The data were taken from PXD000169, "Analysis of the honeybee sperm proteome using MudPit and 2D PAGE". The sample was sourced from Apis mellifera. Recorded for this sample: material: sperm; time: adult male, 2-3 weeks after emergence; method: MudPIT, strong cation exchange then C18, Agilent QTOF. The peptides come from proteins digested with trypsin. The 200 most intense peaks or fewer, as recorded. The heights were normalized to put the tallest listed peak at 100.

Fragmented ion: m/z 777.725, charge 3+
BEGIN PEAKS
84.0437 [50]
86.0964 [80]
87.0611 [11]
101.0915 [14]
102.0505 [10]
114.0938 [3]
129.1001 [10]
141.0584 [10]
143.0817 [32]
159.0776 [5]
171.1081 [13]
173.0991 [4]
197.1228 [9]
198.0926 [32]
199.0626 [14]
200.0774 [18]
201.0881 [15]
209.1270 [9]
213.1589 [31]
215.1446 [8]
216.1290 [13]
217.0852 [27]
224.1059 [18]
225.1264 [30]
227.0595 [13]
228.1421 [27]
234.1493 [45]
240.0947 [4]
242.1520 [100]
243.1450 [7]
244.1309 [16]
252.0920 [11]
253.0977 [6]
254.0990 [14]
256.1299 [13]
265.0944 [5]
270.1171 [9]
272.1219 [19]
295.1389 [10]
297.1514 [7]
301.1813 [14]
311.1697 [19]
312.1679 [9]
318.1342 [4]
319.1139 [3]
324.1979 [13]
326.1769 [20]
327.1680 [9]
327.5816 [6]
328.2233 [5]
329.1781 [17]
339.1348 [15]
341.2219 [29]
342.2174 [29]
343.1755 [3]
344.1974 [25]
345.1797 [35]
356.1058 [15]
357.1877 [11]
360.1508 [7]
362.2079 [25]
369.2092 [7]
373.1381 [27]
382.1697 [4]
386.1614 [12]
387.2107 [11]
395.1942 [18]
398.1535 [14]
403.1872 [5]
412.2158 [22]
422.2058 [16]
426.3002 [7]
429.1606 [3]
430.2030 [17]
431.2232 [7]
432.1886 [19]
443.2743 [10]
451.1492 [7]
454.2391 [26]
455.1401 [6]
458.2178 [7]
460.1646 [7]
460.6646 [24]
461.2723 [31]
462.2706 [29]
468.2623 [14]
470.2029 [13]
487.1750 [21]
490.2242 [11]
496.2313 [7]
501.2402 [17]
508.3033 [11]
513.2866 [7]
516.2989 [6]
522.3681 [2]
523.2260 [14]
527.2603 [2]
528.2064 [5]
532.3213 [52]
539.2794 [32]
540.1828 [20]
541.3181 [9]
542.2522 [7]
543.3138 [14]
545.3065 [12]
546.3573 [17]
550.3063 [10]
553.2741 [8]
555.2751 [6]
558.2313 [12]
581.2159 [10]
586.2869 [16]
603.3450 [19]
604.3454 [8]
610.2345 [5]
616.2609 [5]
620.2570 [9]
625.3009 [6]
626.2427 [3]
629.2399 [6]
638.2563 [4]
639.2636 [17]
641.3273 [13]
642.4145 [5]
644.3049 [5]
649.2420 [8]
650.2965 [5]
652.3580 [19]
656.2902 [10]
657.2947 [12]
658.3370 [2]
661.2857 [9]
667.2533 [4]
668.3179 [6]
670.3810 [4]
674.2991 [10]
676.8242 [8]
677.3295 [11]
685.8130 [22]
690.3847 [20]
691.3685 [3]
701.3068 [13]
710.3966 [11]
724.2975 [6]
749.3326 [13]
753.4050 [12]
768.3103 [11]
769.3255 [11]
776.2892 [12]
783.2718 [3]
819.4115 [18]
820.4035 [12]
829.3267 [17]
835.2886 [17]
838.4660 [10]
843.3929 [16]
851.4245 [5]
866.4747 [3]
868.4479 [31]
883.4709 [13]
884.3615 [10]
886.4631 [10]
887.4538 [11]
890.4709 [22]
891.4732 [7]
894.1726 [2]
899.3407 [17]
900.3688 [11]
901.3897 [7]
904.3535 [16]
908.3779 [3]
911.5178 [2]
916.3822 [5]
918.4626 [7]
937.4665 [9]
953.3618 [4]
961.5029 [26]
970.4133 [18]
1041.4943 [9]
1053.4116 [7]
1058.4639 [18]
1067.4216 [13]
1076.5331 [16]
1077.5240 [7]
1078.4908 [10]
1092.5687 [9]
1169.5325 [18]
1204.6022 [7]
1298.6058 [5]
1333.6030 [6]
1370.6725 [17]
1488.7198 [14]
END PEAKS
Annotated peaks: y2 (234.1493); y3 (362.2079); y4 (461.2723); y5 (532.3213); y6 (603.3450); y7 (690.3847); y8 (819.4115); y9 (890.4709); y10 (961.5029); y11 (1076.5331); y12 (1204.6022); y13 (1333.6030); b2 (242.1520); b3 (341.2219); b6 (670.3810); b12 (1370.6725); y1-H2O (129.1001); y2-H2O (216.1290); y3-H2O (344.1974); y3-NH3 (345.1797); y3-NH3 2+ (173.0991); y4-H2O (443.2743); y13-H2O 2+ (658.3370); b2-NH3 (225.1264); b3-NH3 (324.1979); b6-H2O (652.3580); b7-H2O (753.4050); internal AAE (272.1219); internal SET (318.1342); internal EQD (373.1381); internal ISET (431.2232); Imm-E-H2O (84.0437); Imm-L/I (86.0964); y6 M+1 (604.3454); y8 M+1 (820.4035); y9 M+1 (891.4732); y11 M+1 (1077.5240)
Peptide: IQVISETLNEQDAAESAAVQSK (99%)
Share of listed intensity explained: 32% | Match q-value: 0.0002 | Source protein: Protein app1-like (LOC113219250, A0A7M7MU02) | Protein positions: 214-235 | Species: Apis mellifera | Measured neutral mass: 2330.153 Da | Peptide ends: one end was not made by the enzyme